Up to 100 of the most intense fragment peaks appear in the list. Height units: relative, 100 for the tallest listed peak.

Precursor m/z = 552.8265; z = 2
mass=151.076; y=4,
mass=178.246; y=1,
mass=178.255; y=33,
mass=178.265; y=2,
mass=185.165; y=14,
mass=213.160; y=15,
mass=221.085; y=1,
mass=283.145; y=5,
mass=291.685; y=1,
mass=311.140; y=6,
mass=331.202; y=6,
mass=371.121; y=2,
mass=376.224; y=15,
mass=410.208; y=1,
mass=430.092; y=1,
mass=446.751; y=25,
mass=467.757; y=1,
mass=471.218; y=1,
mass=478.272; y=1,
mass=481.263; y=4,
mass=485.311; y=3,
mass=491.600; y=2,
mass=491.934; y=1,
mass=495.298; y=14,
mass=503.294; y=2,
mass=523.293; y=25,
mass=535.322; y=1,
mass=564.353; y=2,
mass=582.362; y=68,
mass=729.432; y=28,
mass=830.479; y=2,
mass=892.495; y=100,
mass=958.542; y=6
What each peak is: 485.311 = y4, 582.362 = y5, 291.685 = y5(2+), 729.432 = y6, 892.495 = y7, 446.751 = y7(2+), 503.294 = y8(2+), 213.160 = b2, 376.224 = b3, 523.293 = b4, 830.479 = b7, 958.542 = b8, 185.165 = a2, 495.298 = a4, 283.145 = int. YF-CO, 311.140 = int. YF
Proposed sequence: VIYFPPLQK
Estimated probability: 0.99
Other contenders: none close
Calculated mass: 1103.6379 Da
Precursor error: +0.5 ppm
Explained intensity: 83%
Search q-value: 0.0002
Protein: Calcium-transporting ATPase type 2C member 1 (ATP2C1, P98194)
Location: 858-866
Protein's organism: Homo sapiens
Precursor neutral mass: 1103.638 Da
Order not shown by the fragments: P6-L7

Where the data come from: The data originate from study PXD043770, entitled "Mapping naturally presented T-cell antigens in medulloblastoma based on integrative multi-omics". The sample originates from Homo sapiens. Sample conditions: material: brain tumor tissue; clinical group: medulloblastoma; extract: HLA class I immunoprecipitation (W6/32). Data were acquired on peptides that had not been treated with a protease. Measured on Orbitrap Fusion Lumos (CID).